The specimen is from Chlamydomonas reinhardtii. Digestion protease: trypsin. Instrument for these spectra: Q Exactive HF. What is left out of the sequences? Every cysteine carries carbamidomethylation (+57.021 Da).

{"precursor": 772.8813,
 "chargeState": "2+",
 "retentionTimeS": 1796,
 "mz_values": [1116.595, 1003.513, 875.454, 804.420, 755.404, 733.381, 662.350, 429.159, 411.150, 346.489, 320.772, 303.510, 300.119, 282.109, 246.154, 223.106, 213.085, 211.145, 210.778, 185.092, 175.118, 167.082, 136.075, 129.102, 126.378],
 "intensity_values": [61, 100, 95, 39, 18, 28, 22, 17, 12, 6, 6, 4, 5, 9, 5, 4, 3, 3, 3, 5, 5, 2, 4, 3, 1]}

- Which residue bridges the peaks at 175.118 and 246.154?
  For a gap of 71.036, the match is alanine (A), with residue mass 71.037.

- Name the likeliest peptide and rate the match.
  - DPSELQAAATSVEAR 99%

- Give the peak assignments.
  175.12: y1; 246.15: y2; 662.35: y6; 733.38: y7; 804.42: y8; 875.45: y9; 1003.51: y10; 1116.60: y11; 213.09: b2; 300.12: b3; 429.16: b4; 282.11: b3-H2O; 411.15: b4-H2O; 185.09: a2

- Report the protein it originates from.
  Mitochondrial NADH:ubiquinone oxidoreductase 16 kDa subunit (CHLRE_08g378050v5, Q6QAY0), residues 103 to 117.

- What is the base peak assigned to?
  The m/z 1003.513 peak is y10, meaning the last 10 residues (QAAATSVEAR), charge 1+.

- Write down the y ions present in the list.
  y1, y2, y6, y7, y8, y9, y10 and y11.

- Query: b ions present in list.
  b2, b3 and b4.